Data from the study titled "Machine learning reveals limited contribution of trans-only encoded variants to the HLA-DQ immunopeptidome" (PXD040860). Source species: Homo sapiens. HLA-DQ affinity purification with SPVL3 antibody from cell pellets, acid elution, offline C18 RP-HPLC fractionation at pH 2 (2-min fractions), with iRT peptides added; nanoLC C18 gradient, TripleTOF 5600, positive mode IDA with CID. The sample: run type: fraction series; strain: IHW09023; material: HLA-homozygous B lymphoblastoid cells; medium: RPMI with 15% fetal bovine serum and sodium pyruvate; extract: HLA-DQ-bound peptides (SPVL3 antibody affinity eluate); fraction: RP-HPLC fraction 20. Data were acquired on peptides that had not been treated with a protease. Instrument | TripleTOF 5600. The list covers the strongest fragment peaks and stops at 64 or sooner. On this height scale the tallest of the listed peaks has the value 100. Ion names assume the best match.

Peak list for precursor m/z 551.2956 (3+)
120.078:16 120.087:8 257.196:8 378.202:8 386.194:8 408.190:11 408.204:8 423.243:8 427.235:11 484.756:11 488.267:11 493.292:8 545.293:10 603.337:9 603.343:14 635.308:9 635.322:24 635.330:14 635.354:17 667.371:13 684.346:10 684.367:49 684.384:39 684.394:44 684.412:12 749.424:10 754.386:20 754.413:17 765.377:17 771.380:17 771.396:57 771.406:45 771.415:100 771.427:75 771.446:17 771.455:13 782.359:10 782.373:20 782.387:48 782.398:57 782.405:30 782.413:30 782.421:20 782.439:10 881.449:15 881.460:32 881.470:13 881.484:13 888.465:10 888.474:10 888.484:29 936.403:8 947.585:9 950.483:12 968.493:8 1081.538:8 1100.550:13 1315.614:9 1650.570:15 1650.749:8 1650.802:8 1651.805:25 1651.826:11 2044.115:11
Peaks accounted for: y4 (488.27), y6 (684.38), y7 (771.42), b4 (408.20), b6 (635.32), b7 (782.40), b8 (881.46), b9 (968.49), b9++ (484.76), y7-NH3 (754.39), y8-NH3++ (427.24), b7-NH3 (765.38), b9-H2O (950.48), p-H2O+++ (545.29), immonium F (120.08)
Candidates, best first:
  NVHGINFVSPVRNQA | very likely
Molecular formula: C72H114N24O21
Monoisotopic mass: 1650.8590 Da
Cleavages seen: 6 of 14
Protein match: Dipeptidyl peptidase 1 (CTSC, P53634)
Protein's organism: Homo sapiens
Precursor neutral mass: 1650.865 Da
Order taken from the database: N1-G4, I5-N6, P10-V11, R12-A15